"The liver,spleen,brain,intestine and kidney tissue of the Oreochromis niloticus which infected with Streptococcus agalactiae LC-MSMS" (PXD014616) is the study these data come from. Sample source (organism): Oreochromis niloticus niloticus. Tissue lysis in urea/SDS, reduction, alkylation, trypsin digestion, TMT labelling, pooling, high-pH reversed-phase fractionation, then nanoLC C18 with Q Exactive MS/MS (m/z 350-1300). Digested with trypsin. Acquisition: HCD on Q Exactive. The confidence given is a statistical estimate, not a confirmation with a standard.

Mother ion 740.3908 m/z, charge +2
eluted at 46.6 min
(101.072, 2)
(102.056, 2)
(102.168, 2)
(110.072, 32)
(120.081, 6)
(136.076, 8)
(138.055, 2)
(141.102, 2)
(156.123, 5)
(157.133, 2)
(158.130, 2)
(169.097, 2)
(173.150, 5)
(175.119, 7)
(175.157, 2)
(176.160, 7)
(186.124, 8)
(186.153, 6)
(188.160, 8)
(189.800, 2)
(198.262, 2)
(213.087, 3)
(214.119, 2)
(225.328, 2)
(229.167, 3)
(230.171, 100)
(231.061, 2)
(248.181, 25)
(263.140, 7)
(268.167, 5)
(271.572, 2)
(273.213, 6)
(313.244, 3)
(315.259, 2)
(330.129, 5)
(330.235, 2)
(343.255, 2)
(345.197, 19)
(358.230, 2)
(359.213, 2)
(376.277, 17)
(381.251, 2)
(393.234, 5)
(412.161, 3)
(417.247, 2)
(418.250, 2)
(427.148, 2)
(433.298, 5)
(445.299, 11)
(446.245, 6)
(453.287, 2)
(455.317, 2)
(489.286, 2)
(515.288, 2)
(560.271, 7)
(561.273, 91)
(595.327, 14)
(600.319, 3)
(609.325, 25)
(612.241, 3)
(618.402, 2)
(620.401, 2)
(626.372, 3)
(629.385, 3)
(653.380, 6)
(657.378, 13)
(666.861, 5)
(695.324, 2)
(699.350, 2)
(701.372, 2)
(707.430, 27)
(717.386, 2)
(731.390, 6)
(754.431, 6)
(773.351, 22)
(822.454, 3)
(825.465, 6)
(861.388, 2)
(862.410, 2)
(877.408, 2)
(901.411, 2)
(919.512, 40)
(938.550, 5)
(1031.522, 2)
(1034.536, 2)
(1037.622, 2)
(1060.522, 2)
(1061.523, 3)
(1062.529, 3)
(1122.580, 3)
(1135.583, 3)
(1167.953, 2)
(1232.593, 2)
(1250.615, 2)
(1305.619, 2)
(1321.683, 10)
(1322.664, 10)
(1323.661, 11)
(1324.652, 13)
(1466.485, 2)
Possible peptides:
1. [TMT6plex]-DTDPDSK[TMT6plex]PF (99%)
Formula: C60[13C]8H104N12[15N]2O22 | Calculated mass: 1478.7659 Da | Mass error: +0.8 ppm | Bond coverage: 7 of 8 | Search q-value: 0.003 | Protein's organism: Oreochromis niloticus | Specificity: one end was not made by the enzyme
Annotated peaks: y2 at 263.14; y3 at 620.40; y4 at 707.43; y5 at 822.45; y6 at 919.51; y7 at 1034.54; y8 at 1135.58; b1 at 345.20; b2 at 446.25; b3 at 561.27; b5 at 773.35; b7(2+) at 609.33; b7-18(2+) at 600.32; a2 at 418.25; parent-18(2+) at 731.39; internal PDSK[TMT6plex] at 657.38; internal PDSK[TMT6plex]P at 754.43; Imm-F at 120.08; tag ion at 230.17